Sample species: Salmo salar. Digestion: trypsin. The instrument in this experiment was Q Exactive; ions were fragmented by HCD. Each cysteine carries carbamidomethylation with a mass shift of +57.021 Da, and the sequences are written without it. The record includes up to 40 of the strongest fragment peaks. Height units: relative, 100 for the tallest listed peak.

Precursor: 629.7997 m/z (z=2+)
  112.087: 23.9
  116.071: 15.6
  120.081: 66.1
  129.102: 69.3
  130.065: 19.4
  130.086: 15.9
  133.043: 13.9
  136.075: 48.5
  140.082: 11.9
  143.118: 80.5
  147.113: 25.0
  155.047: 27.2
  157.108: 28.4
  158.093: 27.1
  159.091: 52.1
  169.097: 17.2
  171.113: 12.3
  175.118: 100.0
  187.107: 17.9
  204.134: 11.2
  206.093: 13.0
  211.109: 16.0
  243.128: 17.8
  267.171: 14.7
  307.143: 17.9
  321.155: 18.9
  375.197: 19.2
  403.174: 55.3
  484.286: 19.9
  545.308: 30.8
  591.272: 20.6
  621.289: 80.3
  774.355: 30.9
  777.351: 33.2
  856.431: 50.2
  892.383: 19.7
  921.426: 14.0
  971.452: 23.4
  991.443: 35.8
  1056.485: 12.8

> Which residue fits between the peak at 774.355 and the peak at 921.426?
They sit 147.071 apart, and that matches phenylalanine (F) (residue mass 147.068).

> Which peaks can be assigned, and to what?
- immonium R-NH3, 112.087
- immonium F, 120.081
- immonium Y, 136.075
- y1-H2O, 157.108
- y1-NH3, 158.093
- y1, 175.118
- y2-NH3, 321.155
- b3, 403.174
- precursor-NH3++, 621.289
- b7, 774.355
- y7, 856.431
- b8, 921.426
- y8, 971.452

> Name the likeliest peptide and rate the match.
* RMDGTVNFYR	very likely

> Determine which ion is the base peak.
The ion observed at m/z 175.118 is y1. It represents the last residue (R), charge 1+.

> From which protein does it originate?
Microfibril-associated glycoprotein 4 (LOC106596262, A0ABM3EG48), residues 51 to 60.

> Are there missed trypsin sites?
Number missed: 1, directly after R1.